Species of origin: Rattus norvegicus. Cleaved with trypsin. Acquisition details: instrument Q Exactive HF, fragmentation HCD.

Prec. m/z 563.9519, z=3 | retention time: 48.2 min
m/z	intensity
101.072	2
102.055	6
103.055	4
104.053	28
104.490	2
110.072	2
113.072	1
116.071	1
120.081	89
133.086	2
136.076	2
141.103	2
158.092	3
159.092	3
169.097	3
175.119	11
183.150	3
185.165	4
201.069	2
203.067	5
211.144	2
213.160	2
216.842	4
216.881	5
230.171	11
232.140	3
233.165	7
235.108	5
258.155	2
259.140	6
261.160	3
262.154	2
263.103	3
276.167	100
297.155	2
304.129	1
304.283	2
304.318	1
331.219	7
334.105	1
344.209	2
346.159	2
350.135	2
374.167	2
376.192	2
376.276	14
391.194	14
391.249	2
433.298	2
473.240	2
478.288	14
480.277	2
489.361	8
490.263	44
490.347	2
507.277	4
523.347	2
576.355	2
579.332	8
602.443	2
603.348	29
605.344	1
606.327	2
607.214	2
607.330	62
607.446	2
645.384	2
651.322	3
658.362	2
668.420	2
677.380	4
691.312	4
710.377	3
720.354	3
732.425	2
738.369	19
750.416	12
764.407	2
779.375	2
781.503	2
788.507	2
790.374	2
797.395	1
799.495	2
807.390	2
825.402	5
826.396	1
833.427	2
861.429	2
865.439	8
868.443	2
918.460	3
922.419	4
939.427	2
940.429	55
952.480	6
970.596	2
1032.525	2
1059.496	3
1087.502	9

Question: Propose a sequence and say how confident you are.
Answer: [TMT6plex]-TFEMSDFIVDTR
Chance of being right: 99%

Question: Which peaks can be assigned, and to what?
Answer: y1 +R 175.119 | y2 +T 276.167 | y3 +D 391.194 | y4 +V 490.263 | y5 +I 603.348 | y6 +F 750.416 | y7 +D 865.439 | y8 +S 952.480 | b1 +[TMT6plex]-T 331.219 | b2 +F 478.288 | b3 +E 607.330 | b4 +M 738.369 | b5 +S 825.402 | b6 +D 940.429 | b7 +F 1087.502 | y1-NH3 158.092 | y2-H2O 258.155 | y2-NH3 259.140 | y3-NH3 374.167 | y4-NH3 473.240 | b4-H2O 720.354 | b5-H2O 807.390 | b6-H2O 922.419 | a3 579.332 | a4 710.377 | internal IV-CO 185.165 | internal SD 203.067 | internal IV 213.160 | internal FI-CO 233.165 | internal DF-CO 235.108 | internal FI 261.160 | internal DF 263.103 | internal MSD 334.105 | internal SDF 350.135 | imm E 102.055 | imm M 104.053 | imm F 120.081 | whole tag 230.171

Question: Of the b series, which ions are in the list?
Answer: b1, b2, b3, b4, b5, b6 and b7.

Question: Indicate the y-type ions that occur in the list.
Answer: y1, y2, y3, y4, y5, y6, y7 and y8.

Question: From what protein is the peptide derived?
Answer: Filamin B (Flnb, A0A0G2JXT8), residues 2017 to 2028.